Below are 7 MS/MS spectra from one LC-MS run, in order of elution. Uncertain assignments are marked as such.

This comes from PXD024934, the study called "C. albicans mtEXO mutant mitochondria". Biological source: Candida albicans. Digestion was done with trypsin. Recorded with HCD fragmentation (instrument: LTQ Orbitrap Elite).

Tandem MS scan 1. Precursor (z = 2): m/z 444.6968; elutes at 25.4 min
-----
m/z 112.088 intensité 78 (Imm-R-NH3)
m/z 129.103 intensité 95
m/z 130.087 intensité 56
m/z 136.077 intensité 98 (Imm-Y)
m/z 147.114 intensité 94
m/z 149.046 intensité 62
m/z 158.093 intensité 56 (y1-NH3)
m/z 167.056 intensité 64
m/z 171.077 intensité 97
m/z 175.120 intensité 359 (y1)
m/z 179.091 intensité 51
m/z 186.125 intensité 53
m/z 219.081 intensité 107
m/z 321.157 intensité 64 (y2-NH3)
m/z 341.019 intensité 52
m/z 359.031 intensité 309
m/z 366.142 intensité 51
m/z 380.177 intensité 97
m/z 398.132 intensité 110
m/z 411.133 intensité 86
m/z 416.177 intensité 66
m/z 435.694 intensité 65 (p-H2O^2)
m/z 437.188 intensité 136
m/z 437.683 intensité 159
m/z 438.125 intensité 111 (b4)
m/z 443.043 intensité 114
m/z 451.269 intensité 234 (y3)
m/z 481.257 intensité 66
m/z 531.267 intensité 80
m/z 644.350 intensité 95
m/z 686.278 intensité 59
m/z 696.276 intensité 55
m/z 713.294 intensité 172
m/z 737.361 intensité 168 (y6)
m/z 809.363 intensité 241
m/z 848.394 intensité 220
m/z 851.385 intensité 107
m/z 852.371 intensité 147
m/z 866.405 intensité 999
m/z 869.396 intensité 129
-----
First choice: EGNDLYR + a sodium ion in place of a proton (+21.982 Da) (site open)
Confidence: 0.90
Observed mass: 887.379 Da

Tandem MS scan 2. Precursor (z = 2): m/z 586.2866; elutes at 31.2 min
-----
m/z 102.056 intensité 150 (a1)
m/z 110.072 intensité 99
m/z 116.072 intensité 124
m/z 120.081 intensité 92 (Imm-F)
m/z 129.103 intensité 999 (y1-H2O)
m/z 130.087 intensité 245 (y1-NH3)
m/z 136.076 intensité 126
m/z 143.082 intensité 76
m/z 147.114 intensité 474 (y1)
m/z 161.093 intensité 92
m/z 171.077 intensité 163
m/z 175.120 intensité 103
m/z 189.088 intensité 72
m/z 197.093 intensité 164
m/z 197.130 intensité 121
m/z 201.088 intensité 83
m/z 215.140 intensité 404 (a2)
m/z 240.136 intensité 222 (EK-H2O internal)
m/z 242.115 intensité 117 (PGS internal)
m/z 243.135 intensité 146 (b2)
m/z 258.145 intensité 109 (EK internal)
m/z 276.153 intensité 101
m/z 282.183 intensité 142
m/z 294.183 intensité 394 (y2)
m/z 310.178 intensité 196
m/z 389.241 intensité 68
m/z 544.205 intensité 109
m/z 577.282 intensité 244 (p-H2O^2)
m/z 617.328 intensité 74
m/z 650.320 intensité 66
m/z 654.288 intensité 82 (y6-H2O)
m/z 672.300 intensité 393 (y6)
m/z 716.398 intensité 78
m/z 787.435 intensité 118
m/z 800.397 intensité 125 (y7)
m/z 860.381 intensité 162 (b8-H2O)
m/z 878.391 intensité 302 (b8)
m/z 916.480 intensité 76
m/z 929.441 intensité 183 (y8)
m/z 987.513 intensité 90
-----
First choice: ELEKPGSDFK and a sodium ion in place of a proton (+21.982 Da), position not fixed by the fragments
Confidence: 0.90
Observed mass: 1170.559 Da

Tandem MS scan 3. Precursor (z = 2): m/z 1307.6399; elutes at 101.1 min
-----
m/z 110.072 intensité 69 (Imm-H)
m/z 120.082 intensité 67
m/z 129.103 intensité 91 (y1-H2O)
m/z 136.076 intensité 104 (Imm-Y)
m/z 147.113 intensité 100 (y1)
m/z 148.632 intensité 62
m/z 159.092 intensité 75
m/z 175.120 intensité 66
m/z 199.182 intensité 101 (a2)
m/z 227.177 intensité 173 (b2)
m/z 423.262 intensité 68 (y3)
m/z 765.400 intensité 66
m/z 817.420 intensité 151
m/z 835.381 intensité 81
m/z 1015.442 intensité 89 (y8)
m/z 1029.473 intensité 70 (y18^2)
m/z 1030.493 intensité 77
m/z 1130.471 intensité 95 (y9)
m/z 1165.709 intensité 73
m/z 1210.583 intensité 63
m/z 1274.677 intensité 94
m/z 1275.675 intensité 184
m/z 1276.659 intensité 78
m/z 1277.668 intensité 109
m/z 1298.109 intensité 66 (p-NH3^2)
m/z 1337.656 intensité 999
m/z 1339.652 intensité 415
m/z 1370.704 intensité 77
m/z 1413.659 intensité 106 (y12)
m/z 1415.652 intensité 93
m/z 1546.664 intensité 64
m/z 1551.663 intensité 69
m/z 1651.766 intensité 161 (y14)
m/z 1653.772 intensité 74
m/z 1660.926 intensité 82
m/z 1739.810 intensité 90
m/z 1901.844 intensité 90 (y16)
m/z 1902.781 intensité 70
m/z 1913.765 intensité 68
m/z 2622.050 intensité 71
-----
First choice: ILVNDGVYSTHGLIDESC[+57.0215]SEYIK at M+2
Confidence: 0.70
Runners-up: ILVN[+0.9840]DGVYSTHGLIDESC[+57.0215]SEYIK at M+1 (0.20)
Either deamidation, or the instrument picked a heavier isotope.
Observed mass: 2613.265 Da (M+2 peak)

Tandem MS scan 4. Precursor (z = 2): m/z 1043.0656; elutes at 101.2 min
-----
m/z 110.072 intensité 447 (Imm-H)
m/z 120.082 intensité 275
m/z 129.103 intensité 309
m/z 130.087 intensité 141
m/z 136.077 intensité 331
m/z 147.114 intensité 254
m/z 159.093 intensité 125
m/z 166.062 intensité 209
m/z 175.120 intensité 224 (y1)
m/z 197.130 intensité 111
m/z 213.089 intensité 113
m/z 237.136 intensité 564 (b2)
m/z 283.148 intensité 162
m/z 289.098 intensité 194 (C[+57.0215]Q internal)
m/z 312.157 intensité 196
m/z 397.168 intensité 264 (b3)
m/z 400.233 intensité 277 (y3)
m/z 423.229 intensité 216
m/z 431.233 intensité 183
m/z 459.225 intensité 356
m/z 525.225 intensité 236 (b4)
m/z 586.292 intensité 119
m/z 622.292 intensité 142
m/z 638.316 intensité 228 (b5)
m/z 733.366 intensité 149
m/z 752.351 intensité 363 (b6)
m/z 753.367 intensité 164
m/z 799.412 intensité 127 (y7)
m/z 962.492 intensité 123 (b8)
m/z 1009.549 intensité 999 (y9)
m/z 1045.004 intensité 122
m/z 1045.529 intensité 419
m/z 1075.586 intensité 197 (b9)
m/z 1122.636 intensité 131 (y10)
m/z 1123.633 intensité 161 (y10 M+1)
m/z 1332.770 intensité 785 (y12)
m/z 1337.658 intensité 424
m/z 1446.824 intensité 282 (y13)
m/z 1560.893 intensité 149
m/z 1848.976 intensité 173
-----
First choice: VHC[+57.0215]QLNPLLPIGLNDQPR at M+1
Confidence: 0.99
PTMs: carbamidomethylation on C3
Formula: C91H150N28O26S
Calculated monoisotopic mass: 2083.0997 Da
Explained intensity: 54%
Bonds covered: 10 of 17
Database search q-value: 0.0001
Observed mass: 2084.117 Da (M+1 peak)

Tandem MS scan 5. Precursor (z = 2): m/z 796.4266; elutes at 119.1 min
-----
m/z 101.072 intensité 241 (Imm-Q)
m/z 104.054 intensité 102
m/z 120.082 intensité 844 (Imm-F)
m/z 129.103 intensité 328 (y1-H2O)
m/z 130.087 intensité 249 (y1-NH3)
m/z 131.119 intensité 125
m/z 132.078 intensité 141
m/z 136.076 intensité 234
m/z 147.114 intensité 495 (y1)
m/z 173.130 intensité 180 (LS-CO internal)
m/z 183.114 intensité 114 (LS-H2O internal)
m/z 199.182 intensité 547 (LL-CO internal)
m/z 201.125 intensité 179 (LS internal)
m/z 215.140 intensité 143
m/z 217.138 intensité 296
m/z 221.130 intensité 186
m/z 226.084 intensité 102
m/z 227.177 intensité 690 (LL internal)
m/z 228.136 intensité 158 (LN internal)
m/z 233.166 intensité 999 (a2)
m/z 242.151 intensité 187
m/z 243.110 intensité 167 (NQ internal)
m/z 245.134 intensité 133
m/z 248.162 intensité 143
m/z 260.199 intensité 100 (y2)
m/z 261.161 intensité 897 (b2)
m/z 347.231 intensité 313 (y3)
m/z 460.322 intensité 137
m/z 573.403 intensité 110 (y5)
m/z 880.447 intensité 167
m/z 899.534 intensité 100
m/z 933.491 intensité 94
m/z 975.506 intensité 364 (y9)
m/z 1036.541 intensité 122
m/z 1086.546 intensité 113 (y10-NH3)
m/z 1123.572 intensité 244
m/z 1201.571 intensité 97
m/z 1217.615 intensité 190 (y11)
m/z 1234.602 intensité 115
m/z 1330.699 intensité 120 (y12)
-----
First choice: IFLNQGDDDLLSIK at M+1
Confidence: 0.99
PTMs: none
Formula: C71H115N17O24
Calculated monoisotopic mass: 1589.8301 Da
Explained intensity: 72%
Bonds covered: 7 of 13
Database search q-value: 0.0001
Observed mass: 1590.839 Da (M+1 peak)

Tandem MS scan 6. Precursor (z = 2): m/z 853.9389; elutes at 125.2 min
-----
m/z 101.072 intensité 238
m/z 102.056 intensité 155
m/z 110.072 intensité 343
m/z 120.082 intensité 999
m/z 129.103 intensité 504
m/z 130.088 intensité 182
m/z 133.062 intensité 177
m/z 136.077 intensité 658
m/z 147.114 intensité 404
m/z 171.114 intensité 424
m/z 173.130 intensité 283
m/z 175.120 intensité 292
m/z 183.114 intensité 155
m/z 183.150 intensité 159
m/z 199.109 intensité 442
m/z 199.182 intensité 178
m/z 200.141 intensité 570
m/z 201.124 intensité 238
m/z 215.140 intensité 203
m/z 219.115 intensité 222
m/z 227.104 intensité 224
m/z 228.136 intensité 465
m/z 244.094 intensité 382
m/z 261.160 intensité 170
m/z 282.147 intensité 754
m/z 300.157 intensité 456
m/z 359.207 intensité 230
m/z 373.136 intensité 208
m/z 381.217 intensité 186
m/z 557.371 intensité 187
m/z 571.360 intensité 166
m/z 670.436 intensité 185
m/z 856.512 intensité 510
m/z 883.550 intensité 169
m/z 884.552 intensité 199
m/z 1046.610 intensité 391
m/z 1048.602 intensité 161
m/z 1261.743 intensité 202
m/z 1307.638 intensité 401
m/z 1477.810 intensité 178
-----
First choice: unknown
Observed mass: 1705.863 Da

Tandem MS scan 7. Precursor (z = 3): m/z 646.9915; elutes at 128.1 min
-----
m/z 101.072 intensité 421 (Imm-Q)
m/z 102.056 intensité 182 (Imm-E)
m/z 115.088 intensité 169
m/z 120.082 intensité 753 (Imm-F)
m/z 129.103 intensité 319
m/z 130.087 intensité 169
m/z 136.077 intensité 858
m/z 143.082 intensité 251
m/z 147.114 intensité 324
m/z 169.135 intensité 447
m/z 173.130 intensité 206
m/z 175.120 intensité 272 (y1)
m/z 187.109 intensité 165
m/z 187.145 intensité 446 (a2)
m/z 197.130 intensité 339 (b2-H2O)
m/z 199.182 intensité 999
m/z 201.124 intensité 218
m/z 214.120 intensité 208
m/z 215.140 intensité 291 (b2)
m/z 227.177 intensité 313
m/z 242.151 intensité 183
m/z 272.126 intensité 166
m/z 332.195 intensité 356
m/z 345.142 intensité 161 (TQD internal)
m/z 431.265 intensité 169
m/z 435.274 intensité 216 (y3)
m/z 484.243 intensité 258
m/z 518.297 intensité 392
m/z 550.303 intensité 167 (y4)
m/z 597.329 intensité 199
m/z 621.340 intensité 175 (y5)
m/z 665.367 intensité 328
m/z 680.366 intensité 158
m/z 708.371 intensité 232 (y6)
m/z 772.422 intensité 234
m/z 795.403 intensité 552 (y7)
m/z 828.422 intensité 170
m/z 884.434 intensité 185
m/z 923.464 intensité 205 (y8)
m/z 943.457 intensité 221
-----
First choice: TLTQDVEDIQSSADFIR at M+1
Confidence: 0.99
PTMs: none
Formula: C82H132N22O32
Calculated monoisotopic mass: 1936.9378 Da
Explained intensity: 37%
Bonds covered: 8 of 16
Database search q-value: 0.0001
Observed mass: 1937.953 Da (M+1 peak)